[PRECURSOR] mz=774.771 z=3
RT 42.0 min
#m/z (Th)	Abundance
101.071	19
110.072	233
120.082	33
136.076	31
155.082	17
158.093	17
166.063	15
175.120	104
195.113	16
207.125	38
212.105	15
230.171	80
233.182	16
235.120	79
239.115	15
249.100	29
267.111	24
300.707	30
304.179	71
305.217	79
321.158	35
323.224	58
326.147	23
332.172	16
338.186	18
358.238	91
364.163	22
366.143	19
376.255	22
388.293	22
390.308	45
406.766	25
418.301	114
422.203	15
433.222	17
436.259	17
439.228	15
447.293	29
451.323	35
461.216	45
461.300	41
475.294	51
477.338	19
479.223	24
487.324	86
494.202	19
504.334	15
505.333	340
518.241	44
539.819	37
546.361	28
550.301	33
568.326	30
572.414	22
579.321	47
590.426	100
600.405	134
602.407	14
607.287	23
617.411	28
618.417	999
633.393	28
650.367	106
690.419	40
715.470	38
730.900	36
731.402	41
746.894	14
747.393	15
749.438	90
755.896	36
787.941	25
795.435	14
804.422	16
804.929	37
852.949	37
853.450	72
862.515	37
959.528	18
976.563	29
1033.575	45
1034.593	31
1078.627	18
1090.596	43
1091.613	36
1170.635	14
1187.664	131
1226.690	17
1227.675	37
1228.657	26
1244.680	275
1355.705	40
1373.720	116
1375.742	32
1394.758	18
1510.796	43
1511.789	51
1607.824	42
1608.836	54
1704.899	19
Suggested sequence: (tmtpro)-LSLPPHEGPGGNLVAGALYR
Chance of being right: 99%
Modifications: a TMTpro tag on the N-terminus; Molecular formula: C99[13C]7H169N27[15N]2O29; Theoretical neutral mass: 2321.2817 Da; Backbone bonds with an ion: 17 of 19; Organism: Mus musculus; Residues whose order the peaks leave open: G16-L18
Peak assignments:
618.417 b3
505.333 b2
1244.680 y13
110.072 imm(H)
600.405 b3-H2O
1187.664 y12
1373.720 y14
418.301 b1
650.367 y6
175.120 y1
590.426 a3
749.438 y7
487.324 b2-H2O
235.120 int PH
305.217 intact tag
853.450 y17++ isotope
1608.836 y16 isotope
1511.789 y15 isotope
475.294 b6++
579.321 y5
1033.575 y10
461.216 int PPHE
390.308 a1
518.241 int PPHEG
1510.796 y15
1090.596 y11
1607.824 y16
731.402 b12++ isotope
1355.705 y14-H2O
207.125 int PH-CO
715.470 b4
539.819 b7++
862.515 y8
852.949 y17++
730.900 b12++
755.896 y15++
321.158 y2-NH3
136.076 imm(Y)
568.326 b8++
976.563 y9
249.100 int HE-H2O
267.111 int HE
326.147 int PGGN
364.163 int PHE
1704.899 y17
477.338 a2
959.528 y9-NH3
338.186 y2
1078.627 b7
158.093 y1-NH3
155.082 int GP
804.422 y16++
332.172 int PPH
195.113 int PP
747.393 y15-NH3++
239.115 int HE-CO
212.105 int GPG
1170.635 y12-NH3
746.894 y15-H2O++

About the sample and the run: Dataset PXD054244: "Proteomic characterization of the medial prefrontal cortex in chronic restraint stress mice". The sample analysed here came from Mus musculus. Experimental condition: material: medial prefrontal cortex. Digestion: trypsin. Note that the instrument was Orbitrap Fusion Lumos.